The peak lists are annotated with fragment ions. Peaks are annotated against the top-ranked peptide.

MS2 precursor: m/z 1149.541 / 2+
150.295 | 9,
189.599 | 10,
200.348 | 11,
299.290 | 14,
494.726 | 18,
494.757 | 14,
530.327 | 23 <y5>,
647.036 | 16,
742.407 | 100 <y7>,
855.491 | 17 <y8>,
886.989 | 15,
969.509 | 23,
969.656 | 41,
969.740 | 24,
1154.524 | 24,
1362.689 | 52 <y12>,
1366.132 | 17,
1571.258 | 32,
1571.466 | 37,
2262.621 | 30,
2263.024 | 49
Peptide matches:
1) AQETDEYVSQYELPDGNVIK | 60%
Measured neutral mass: 2297.067 Da

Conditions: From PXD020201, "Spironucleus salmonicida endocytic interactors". The sample was sourced from Spironucleus salmonicida. Conditions of this sample: extract: native anti-HA co-immunoprecipitation eluate. Digestion was done with trypsin. The peptides were measured on Orbitrap Fusion Lumos.